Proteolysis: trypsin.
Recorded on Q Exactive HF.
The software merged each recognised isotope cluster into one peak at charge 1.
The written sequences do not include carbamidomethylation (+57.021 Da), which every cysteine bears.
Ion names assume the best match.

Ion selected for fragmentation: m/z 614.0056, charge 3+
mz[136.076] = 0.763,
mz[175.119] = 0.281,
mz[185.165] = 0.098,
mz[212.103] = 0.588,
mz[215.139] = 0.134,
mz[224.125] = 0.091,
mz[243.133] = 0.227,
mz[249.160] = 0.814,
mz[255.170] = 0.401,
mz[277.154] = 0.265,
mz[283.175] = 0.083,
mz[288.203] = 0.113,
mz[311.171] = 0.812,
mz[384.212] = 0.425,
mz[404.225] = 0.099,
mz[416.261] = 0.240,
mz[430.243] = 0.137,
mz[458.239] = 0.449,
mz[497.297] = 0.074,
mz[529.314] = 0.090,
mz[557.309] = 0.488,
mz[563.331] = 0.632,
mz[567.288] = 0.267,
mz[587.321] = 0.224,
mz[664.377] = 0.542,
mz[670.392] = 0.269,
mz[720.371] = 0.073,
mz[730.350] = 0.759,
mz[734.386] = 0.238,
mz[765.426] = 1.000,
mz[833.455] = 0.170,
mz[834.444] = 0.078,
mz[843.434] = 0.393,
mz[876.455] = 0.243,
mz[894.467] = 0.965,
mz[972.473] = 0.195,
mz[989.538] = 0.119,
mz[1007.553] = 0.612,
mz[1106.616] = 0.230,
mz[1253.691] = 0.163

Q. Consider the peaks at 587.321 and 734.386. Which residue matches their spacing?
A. Gap 147.065: phenylalanine (F), residue mass 147.068.

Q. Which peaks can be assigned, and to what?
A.
175.119 y1 +R
288.203 y2 +I
416.261 y3 +Q
563.331 y4 +F
664.377 y5 +T
765.426 y6 +T
894.467 y7 +E
1007.553 y8 +I
1106.616 y9 +V
1253.691 y10 +F
277.154 b2 +IY
587.321 b5 +PNV
734.386 b6 +F
833.455 b7 +V
876.455 y7-H2O
989.538 y8-H2O
249.160 a2
212.103 int. PN
215.139 int. IE-CO
243.133 int. IE
311.171 int. PNV
458.239 int. PNVF
557.309 int. PNVFV
670.392 int. PNVFVI
136.076 immonium Y

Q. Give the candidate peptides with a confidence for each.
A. {"IYPNVFVIETTFQIR": "very strong"}

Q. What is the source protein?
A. Uridine/cytidine kinase UKL1, chloroplastic (UKL2, Q9LK34), residues 271 to 285.

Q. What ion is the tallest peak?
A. m/z 765.426 is due to y6, that is, the last 6 residues (TTFQIR), charge 1+.

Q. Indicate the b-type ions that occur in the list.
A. b2, b5, b6 and b7.